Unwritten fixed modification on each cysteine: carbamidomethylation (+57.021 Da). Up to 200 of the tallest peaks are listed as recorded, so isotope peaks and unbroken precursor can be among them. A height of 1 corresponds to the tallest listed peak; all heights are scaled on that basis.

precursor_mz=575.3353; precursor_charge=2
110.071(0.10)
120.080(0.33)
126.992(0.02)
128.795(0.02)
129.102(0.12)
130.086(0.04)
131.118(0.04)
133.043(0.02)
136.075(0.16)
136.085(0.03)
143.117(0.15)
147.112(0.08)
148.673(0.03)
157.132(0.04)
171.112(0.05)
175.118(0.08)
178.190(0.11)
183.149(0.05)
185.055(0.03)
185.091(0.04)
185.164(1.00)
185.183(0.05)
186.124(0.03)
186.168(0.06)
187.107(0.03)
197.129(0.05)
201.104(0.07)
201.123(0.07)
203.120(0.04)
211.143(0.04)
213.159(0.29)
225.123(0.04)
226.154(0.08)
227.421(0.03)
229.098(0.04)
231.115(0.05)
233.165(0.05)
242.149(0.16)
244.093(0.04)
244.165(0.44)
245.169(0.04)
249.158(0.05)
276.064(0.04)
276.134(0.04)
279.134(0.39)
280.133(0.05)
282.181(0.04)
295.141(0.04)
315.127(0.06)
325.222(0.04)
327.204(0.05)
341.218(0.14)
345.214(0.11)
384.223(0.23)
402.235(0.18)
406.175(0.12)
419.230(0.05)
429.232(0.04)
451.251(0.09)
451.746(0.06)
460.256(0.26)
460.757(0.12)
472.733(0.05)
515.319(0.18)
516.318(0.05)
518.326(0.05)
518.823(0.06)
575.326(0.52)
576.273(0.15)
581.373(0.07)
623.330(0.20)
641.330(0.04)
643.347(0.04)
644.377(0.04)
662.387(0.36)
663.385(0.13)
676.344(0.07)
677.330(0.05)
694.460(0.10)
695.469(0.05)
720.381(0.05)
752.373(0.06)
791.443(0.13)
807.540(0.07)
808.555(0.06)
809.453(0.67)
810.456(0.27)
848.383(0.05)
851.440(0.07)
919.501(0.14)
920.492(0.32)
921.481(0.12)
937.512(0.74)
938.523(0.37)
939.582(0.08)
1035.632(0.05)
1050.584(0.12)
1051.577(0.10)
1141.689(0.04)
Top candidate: VLQFFLGTPK
Conf.: 0.99
Other possibilities: none
Modified residues: none; Formula: C57H88N12O13; Monoisotopic mass: 1148.6594 Da; Explained intensity: 63%; Order taken from the database: none
Ions assigned: 147.112: y1, 244.165: y2, 345.214: y3, 402.235: y4, 515.319: y5, 662.387: y6, 809.453: y7, 937.512: y8, 1050.584: y9, 213.159: b2, 341.218: b3, 129.102: y1-H2O, 130.086: y1-NH3, 226.154: y2-H2O, 327.204: y3-H2O, 384.223: y4-H2O, 249.158: y5-H2O++, 644.377: y6-H2O, 791.443: y7-H2O, 919.501: y8-H2O, 920.492: y8-NH3, 460.256: y8-H2O++, 185.164: a2, 143.117: int LG-CO, 171.112: int LG, 242.149: int LQ, 276.134: int QF, 295.141: int FF, 419.230: int FLGT, 120.080: F immonium, 186.168: a2 13C, 245.169: y2 13C, 460.757: y8-H2O++ 13C, 516.318: y5 13C, 663.385: y6 13C, 810.456: y7 13C, 938.523: y8 13C

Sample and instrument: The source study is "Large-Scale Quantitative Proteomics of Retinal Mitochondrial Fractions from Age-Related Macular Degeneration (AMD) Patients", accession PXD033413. Source organism: Homo sapiens. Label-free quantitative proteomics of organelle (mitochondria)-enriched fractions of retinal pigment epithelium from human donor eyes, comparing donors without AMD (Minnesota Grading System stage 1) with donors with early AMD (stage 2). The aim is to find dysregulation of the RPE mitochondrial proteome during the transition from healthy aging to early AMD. enzyme=trypsin. Mass spectrometer: Orbitrap Fusion Lumos.